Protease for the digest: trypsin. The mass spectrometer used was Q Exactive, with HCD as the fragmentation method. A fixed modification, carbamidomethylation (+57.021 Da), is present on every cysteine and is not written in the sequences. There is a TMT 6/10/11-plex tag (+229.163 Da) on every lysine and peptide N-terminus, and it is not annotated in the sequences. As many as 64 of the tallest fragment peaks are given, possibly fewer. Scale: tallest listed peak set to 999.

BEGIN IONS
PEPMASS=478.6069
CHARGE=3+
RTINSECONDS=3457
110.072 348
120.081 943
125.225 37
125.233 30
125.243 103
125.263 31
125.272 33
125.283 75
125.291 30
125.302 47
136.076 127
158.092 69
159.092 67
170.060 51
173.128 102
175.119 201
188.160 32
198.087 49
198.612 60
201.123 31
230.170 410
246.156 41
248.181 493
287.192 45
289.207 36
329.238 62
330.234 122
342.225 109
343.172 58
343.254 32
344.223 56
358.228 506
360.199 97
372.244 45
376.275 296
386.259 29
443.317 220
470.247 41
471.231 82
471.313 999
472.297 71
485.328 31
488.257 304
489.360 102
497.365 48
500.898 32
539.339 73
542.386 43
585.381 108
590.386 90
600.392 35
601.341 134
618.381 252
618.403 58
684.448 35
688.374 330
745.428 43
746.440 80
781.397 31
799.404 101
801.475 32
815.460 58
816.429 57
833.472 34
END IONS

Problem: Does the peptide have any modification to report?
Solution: No reportable modification.

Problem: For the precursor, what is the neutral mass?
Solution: 1432.799 Da, found by subtracting 1.00728 from the m/z and multiplying the difference by 3.

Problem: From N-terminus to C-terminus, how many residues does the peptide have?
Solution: Peptide length = 11 residues.

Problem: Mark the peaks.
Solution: 175.119 -> y1, 246.156 -> y2, 360.199 -> y3, 488.257 -> y4, 601.341 -> y5, 688.374 -> y6, 816.429 -> y7, 287.192 -> b1, 358.228 -> b2, 471.313 -> b3, 618.381 -> b4, 746.440 -> b5, 833.472 -> b6, 158.092 -> y1-NH3, 343.172 -> y3-NH3, 470.247 -> y4-H2O, 471.231 -> y4-NH3, 799.404 -> y7-NH3, 815.460 -> b6-H2O, 330.234 -> a2, 443.317 -> a3, 590.386 -> a4, 173.128 -> internal SL-CO, 201.123 -> internal SL, 120.081 -> F immonium, 230.170 -> intact tag

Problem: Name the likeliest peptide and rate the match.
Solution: {"GALFQSLQNAR": "99%"}